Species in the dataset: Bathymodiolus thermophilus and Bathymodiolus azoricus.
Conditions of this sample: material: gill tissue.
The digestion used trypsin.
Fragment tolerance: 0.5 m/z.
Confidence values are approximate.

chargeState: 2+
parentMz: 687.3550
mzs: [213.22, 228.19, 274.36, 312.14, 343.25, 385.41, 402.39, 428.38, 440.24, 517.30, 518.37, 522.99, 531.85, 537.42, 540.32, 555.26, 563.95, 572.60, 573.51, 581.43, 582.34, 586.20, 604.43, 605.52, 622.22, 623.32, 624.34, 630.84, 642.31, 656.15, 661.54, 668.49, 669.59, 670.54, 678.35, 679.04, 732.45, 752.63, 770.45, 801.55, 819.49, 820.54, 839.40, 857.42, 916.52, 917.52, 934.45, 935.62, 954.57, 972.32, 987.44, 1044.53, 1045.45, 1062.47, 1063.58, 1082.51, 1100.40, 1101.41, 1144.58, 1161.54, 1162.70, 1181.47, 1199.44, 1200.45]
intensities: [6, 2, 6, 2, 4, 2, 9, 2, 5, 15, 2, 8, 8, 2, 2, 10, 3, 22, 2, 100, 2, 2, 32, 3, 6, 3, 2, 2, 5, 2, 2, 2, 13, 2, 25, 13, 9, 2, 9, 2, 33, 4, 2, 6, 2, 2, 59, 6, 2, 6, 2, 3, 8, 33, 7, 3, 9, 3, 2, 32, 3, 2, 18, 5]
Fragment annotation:
  213.22 b2
  274.36 y2
  402.39 y3
  440.24 b4
  517.30 y4
  518.37 y4 13C
  531.85 y9++
  537.42 b5-H2O
  555.26 b5
  572.60 y10-H2O++
  581.43 y10++
  604.43 y5
  605.52 y5 13C
  630.84 y11++
  642.31 b6
  678.35 p-H2O++
  732.45 y6
  770.45 b7
  819.49 y7
  820.54 y7 13C
  857.42 b8
  916.52 y8-H2O
  934.45 y8
  935.62 y8 13C
  972.32 b9
  1044.53 y9-H2O
  1045.45 y9-NH3
  1062.47 y9
  1063.58 y9 13C
  1082.51 b10-H2O
  1100.40 b10
  1101.41 b10 13C
  1161.54 y10
  1162.70 y10 13C
  1199.44 b11
  1200.45 b11 13C
Plausible peptides:
1. IVVQDSQSDQVR	very strong, 99%
Modifications: none
Formula: C56H96N18O22
Mass error: +0.6 ppm
Explained intensity: 85%
Bonds covered: 11 of 11
Precursor neutral mass: 1372.695 Da